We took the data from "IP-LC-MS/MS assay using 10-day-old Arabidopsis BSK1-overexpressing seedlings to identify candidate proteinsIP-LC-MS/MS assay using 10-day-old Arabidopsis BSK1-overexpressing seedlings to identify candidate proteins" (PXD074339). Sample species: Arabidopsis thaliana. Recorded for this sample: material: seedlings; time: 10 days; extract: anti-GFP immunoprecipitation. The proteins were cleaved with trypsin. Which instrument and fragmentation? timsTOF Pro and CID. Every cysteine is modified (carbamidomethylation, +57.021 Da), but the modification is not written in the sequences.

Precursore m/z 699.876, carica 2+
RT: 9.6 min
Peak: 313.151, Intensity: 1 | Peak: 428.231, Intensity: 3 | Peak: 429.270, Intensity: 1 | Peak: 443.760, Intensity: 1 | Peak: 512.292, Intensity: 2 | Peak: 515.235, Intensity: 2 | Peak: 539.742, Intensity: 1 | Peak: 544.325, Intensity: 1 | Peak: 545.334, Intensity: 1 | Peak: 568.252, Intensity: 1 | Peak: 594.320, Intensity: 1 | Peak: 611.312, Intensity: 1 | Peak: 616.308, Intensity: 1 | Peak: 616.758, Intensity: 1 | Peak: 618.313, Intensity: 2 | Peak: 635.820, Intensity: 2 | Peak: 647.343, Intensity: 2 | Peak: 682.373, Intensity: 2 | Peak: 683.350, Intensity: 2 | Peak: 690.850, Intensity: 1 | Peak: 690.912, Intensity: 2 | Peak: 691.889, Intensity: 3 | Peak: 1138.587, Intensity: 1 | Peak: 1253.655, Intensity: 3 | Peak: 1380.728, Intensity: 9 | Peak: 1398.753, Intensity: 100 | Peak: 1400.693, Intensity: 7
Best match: GRDVPKQELDNK
Probability correct: 90%
PTMs: none; Molecular formula: C58H99N19O21; Share of listed intensity explained: 5%; Cleavages seen: 4 of 11; Order taken from the database: G1-V4, P5-Q7, E8-L9, N11-K12
Fragment ions: 428.23 b4, 512.29 b9^2, 618.31 y5, 1138.59 b10